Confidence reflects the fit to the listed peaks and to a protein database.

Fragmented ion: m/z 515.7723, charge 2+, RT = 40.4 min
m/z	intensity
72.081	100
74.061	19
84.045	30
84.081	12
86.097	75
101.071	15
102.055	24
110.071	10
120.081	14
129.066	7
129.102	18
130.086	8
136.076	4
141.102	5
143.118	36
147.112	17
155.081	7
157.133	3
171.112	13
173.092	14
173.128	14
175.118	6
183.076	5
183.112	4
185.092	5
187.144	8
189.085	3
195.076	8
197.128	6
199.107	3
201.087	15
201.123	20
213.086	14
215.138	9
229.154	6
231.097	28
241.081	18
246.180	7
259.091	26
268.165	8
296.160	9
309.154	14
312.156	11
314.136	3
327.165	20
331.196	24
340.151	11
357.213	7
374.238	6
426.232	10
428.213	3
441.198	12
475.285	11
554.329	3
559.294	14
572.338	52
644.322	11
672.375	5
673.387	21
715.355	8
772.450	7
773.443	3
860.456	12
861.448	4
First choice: EEVTPTQVK
Reliability: secure
Mods: none
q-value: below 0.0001
Measured neutral mass: 1029.530 Da
Ion assignments:
| m/z | ion |
|---|---|
| 147.112 | y1 |
| 246.180 | y2 |
| 374.238 | y3 |
| 475.285 | y4 |
| 572.338 | y5 |
| 673.387 | y6 |
| 772.450 | y7 |
| 259.091 | b2 |
| 129.102 | y1-H2O |
| 130.086 | y1-NH3 |
| 229.154 | y2-NH3 |
| 357.213 | y3-NH3 |
| 554.329 | y5-H2O |
| 241.081 | b2-H2O |
| 340.151 | b3-H2O |
| 441.198 | b4-H2O |
| 102.055 | a1 |
| 231.097 | a2 |
| 309.154 | int(PTQ-H2O) |
| 327.165 | int(PTQ) |
| 426.232 | int(PTQV) |
| 428.213 | int(TPTQ) |
| 72.081 | imm V |
| 74.061 | imm T |
| 84.045 | imm E-H2O |
| 84.081 | imm K-NH3 |
| 101.071 | imm Q |

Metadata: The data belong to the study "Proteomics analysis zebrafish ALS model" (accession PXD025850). Organism(s): Danio rerio. The sample: material: whole larvae; time: 6 days post fertilization. Digestion protease: trypsin. The instrument used was Q Exactive.